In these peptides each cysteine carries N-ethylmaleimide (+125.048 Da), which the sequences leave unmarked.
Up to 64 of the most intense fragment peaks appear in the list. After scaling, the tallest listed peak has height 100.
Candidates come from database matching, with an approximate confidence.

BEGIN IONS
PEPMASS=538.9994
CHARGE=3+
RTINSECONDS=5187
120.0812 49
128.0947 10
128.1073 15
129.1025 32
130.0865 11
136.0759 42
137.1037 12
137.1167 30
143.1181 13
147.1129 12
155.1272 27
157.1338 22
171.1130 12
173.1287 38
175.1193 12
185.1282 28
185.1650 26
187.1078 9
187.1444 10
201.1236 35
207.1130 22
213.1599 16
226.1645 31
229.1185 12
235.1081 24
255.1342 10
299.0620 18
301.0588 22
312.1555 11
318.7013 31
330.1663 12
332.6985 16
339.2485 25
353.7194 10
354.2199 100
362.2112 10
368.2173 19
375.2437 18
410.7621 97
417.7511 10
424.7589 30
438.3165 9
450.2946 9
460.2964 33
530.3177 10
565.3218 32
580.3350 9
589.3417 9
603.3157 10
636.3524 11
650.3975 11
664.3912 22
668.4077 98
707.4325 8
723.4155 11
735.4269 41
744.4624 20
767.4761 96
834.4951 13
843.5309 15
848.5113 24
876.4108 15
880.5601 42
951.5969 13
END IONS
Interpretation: R[Label:13C(6)15N(4)]FK[Label:13C(6)15N(2)]DVALVETVIAK[Label:13C(6)15N(2)] (confidence 0.99)
Modifications: a heavy SILAC label on R1, a heavy SILAC label on K3 and a heavy SILAC label on K14; Calculated mass: 1613.9715 Da; Error: +3.0 ppm; Explained intensity: 43%; Backbone bonds with an ion: 10 of 13; Neutral mass: 1613.976 Da
Assignments: 120.0812: imm(F), 137.1167: y1-H2O, 155.1272: y1, 226.1645: y2, 312.1555: int. VET-H2O, 330.1663: int. VET, 332.6985: b5^2, 339.2485: y3, 368.2173: b6^2, 424.7589: b7^2, 438.3165: y4, 450.2946: b3, 565.3218: b4, 580.3350: b10-H2O^2, 589.3417: b10^2, 650.3975: y6-H2O, 664.3912: b5, 668.4077: y6, 707.4325: a6, 735.4269: b6, 767.4761: y7, 848.5113: b7, 880.5601: y8, 951.5969: y9

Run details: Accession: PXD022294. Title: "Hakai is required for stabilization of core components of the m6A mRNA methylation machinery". Material from Drosophila melanogaster was analysed. Experimental condition: strain: S2R+; material: cells; silac mix: Hakai knockdown (heavy) vs lacZ control knockdown (light), forward. Proteolysis was carried out with trypsin. Fragmentation: HCD; instrument: Q Exactive Plus.